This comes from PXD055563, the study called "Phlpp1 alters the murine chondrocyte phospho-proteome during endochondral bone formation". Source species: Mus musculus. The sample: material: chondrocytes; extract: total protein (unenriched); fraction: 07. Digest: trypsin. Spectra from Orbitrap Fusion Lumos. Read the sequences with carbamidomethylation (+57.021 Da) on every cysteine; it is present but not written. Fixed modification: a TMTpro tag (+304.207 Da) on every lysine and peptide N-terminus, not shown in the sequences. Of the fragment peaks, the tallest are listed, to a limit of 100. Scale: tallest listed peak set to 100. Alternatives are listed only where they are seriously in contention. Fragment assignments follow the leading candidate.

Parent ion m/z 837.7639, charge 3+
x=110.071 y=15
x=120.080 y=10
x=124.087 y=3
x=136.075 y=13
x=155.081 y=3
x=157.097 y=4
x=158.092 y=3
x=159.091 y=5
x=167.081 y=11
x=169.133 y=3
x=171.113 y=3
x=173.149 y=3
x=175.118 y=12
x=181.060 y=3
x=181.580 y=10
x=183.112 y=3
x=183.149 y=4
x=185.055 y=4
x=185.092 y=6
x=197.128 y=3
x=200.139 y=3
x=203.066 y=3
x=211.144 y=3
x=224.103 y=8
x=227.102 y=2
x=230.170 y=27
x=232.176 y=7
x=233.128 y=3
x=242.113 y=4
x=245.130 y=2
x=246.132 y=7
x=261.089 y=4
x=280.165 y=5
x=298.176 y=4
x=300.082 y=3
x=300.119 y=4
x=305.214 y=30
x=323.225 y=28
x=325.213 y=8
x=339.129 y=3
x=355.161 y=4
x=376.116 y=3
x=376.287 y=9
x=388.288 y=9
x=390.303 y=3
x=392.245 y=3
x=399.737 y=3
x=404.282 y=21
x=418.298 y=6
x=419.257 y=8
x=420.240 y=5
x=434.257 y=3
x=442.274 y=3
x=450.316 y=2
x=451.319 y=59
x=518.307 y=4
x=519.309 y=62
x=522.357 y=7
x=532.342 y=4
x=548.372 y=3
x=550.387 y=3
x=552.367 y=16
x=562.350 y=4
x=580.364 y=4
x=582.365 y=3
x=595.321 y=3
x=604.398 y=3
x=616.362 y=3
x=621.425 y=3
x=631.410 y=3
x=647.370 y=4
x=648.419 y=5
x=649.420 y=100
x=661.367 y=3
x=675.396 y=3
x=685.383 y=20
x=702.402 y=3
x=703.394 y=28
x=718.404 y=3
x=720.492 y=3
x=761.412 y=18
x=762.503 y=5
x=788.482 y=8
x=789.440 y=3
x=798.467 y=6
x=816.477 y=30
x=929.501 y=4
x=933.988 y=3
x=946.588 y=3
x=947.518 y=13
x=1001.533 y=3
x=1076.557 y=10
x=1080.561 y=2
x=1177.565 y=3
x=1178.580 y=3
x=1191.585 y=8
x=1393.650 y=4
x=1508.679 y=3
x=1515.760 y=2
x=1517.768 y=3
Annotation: 451.32 [y1 +K], 552.37 [y2 +T], 649.42 [y3 +P], 325.21 [y3++], 762.50 [y4 +L], 946.59 [y6 +PS], 404.28 [b1 +V], 519.31 [b2 +D], 616.36 [b3 +P], 703.39 [b4 +S], 816.48 [b5 +L], 947.52 [b6 +M], 1076.56 [b7 +E], 1191.59 [b8 +D], 1393.65 [b10 +SD], 1508.68 [b11 +D], 631.41 [y3-H2O], 685.38 [b4-H2O], 798.47 [b5-H2O], 929.50 [b6-H2O], 376.29 [a1], 675.40 [a4], 788.48 [a5], 155.08 [internal GP], 157.10 [internal PS-CO], 167.08 [internal PS-H2O], 183.15 [internal LP-CO], 185.06 [internal DS-H2O], 185.09 [internal PS], 203.07 [internal DS], 211.14 [internal LP], 224.10 [internal GPS-H2O], 242.11 [internal GPS], 245.13 [internal LM], 261.09 [internal ME], 280.17 [internal PSL-H2O], 298.18 [internal PSL], 300.12 [internal DPS], 376.12 [internal MED], 305.21 [intact tag]
Putative peptide: VDPSLMEDSDDGPSLPTK
Confidence in the match: 99%
Other contenders: none in contention
Modifications: only the fixed ones; Bond coverage: 15 of 17; Order not shown by the fragments: S9-D10, P13-S14